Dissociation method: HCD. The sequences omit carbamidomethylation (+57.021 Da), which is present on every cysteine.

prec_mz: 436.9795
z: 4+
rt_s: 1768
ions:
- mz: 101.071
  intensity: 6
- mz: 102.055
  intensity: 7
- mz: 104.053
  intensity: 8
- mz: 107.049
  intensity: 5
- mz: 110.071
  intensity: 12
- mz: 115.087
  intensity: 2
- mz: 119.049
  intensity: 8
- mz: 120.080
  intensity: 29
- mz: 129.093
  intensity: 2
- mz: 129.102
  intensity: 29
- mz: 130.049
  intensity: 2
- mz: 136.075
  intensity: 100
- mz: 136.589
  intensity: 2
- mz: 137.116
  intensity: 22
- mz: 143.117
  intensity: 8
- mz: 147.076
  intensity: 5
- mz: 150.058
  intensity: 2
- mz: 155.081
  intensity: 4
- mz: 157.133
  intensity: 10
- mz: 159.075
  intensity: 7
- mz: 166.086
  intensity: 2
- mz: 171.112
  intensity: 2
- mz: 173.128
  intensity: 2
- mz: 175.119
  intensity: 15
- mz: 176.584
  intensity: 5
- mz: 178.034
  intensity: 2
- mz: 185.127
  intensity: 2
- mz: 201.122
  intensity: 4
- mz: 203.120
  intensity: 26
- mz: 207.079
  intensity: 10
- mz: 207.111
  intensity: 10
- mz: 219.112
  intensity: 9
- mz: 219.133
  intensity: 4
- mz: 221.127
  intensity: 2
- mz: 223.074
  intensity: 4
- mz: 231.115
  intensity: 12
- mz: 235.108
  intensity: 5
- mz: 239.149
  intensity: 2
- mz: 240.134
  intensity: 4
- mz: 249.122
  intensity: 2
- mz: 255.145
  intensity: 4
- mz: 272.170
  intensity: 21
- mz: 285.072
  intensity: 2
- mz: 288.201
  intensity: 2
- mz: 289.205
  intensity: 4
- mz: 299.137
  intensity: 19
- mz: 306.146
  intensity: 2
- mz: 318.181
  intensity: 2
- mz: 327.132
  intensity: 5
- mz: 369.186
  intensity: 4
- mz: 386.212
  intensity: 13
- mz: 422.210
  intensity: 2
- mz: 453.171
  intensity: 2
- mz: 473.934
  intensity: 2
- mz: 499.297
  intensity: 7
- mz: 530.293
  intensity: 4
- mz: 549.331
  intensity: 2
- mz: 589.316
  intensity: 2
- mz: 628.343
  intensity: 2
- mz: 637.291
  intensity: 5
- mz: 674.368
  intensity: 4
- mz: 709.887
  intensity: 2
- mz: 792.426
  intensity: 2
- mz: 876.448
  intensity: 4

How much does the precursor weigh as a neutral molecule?
The m/z less the proton mass (1.00728), all multiplied by 4, is 1743.889 Da.

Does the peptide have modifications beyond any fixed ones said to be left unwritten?
Nope.

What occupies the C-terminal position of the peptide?
R, that is, arginine.

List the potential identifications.
YYASQKKTFEINPR 99%

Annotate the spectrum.
y1 = 175.12 | y2 = 272.17 | y2++ = 136.59 | y3 = 386.21 | y4 = 499.30 | y5 = 628.34 | y7 = 876.45 | y11++ = 674.37 | y12++ = 709.89 | b2 = 327.13 | y2-NH3 = 255.15 | y3-NH3 = 369.19 | a2 = 299.14 | internal-AS = 159.08 | internal-YA-CO = 207.11 | internal-TF-CO = 221.13 | internal-YA = 235.11 | internal-TF = 249.12 | immonium Q = 101.07 | immonium E = 102.06 | immonium F = 120.08 | immonium Y = 136.08